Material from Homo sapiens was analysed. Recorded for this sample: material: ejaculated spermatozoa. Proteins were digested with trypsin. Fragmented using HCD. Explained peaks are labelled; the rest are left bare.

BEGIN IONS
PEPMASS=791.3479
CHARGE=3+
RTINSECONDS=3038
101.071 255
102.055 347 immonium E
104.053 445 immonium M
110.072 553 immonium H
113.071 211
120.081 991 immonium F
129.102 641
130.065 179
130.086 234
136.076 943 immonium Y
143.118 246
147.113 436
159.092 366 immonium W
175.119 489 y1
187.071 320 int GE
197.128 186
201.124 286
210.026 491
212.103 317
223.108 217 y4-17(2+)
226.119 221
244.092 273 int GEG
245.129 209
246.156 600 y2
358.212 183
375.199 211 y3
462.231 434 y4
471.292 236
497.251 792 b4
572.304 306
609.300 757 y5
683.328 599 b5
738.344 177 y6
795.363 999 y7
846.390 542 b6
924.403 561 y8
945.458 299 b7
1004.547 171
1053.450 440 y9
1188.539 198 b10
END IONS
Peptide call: [+42.0106]-AFVHWYVGEGMEEGEFSEAR [99%]
Modifications: acetylation on the N-terminus | Elemental formula: C107H146N26O34S | Monoisotopic mass: 2371.0215 Da | Mass error: +0.1 ppm | Intensity explained: 71% | Bond coverage: 14 of 19 | Order not fixed by the main ion series: A1-H4, G8-G10